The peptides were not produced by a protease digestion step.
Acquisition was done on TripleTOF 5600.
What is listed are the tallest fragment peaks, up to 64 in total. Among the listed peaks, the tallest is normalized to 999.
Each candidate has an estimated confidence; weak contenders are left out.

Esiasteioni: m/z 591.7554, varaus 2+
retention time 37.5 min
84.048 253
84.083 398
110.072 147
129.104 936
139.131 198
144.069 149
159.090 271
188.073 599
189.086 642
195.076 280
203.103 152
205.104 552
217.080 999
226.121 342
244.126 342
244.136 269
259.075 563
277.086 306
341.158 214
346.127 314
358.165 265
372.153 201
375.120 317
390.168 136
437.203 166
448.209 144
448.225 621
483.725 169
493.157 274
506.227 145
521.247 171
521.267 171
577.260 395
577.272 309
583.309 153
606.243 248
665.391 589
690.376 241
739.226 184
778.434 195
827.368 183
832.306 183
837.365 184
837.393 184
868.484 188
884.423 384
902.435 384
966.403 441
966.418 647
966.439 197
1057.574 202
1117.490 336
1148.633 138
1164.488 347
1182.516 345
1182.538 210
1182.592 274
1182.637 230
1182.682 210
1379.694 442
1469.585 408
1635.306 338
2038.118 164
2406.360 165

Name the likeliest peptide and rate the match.
SEEM[+15.9949]LEDKW
Assignment confidence: confident

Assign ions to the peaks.
448.225 y3 | 577.260 y4 | 837.393 y6 | 966.418 y7 | 483.725 y7 2+ | 217.080 b2 | 346.127 b3 | 493.157 b4 | 606.243 b5 | 832.306 b7-H2O | 189.086 a2 | 390.168 EM[+15.9949]L internal | 159.090 immonium W

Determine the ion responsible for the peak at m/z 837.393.
The ion at m/z 837.393 is y6, corresponding to the last 6 residues (MLEDKW), charge 1+.

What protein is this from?
Probable ATP-dependent RNA helicase DHX37 (DHX37, Q8IY37), residues 943 to 951.

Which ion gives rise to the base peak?
At m/z 217.080 the ion is b2, which denotes the first 2 residues (SE), charge 1+.